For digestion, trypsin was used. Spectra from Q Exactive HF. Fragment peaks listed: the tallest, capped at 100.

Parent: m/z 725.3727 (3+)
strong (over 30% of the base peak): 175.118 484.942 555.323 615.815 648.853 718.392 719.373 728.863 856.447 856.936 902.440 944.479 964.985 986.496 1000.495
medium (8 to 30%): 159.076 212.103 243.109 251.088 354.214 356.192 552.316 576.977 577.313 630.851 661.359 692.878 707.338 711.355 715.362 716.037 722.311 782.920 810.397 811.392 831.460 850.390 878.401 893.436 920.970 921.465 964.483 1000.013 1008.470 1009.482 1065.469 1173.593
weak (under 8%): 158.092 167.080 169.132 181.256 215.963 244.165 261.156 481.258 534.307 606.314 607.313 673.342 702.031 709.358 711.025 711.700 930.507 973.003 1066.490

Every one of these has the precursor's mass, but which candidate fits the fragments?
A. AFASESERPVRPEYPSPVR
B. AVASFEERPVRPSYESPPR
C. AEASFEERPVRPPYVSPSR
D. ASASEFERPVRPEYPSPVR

D
The matched b and y ions number 12 for A, 2 for B, 2 for C and 14 for D.

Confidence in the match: confident
Fragment annotation:
175.118 → y1 +R
555.323 → y5
718.392 → y6 +Y
944.479 → y8 +PE
648.853 → y11++ +PVR
973.003 → y16++
159.076 → b2 +AS
722.311 → b7
878.401 → b8 +R
615.815 → b11++ +PVR
728.863 → b13++ +PE
810.397 → b14++ +Y
902.440 → b16++ +PS
1000.495 → b18++ +PV
158.092 → y1-NH3
354.214 → y3-NH3
782.920 → y13-NH3++
856.447 → y14-NH3++
920.970 → y15-NH3++
964.483 → y16-NH3++
1000.013 → y17-NH3++
212.103 → b3-H2O
607.313 → b11-NH3++
893.436 → b16-H2O++
719.373 → parent-H2O+++
921.465 → y15-NH3++ iso1
964.985 → y16-NH3++ iso1